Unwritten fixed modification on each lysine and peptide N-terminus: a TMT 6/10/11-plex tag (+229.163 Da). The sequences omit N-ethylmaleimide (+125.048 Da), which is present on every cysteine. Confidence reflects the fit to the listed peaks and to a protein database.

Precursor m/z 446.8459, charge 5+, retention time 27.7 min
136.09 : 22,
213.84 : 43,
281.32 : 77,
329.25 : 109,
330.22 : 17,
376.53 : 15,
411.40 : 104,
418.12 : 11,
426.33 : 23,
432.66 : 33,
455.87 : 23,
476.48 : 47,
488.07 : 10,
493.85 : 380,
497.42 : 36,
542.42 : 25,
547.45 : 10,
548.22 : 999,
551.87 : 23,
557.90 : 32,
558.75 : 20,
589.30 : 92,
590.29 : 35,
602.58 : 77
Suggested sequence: VPYYNIHPMPVHLHQR - very likely, 90%
Modified residues: only the fixed ones; Precursor error: +4.4 ppm; Intensity explained: 75%; Protein match: GDH/6PGL endoplasmic bifunctional protein (H6pd, Q8CFX1); Organism: Mus musculus; Observed mass: 2229.193 Da; Residues whose order the peaks leave open: N5-H7, P8-R16
Assignments: 136.09 -> Y immonium | 329.25 -> b1 | 426.33 -> b2 | 493.85 -> y12+++ | 548.22 -> y13+++ | 557.90 -> y9++ | 589.30 -> b3 | 590.29 -> b3 13C

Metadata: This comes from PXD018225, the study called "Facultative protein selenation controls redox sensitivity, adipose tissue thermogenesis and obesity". This sample is of Mus musculus origin. Cleavage enzyme: trypsin. Mass spectrometer: LTQ Orbitrap Velos. Fragmentation method: CID. MS2 resolution: low (0.5 m/z tolerance).